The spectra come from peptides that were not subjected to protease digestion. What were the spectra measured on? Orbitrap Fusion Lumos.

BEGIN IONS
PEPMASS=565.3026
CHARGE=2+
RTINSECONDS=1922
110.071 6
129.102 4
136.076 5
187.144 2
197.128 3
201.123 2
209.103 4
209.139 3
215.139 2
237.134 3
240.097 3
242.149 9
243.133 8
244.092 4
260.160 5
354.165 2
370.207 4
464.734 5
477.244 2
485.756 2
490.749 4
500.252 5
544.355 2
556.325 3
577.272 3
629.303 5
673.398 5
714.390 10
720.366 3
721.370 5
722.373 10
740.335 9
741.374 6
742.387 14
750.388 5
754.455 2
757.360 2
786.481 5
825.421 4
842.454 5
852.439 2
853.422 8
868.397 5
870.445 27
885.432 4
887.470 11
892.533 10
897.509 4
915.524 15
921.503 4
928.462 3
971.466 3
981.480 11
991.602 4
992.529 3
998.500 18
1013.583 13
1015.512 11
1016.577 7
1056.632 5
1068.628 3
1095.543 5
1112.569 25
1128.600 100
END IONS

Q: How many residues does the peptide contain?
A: 9 residues.

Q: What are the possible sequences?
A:
#1 HAKEYIQQL (0.99)

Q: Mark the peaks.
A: immonium H 110.071 | immonium Y 136.076 | b2 209.103 | y2-18 242.149 | y2-17 243.133 | y2 260.160 | y3-18 370.207 | b8-18^2+ 490.749 | b5 629.303 | a6 714.390 | b6 742.387 | a7 842.454 | b7-18 852.439 | b7-17 853.422 | b7 870.445 | y7 921.503 | b8-17 981.480 | b8 998.500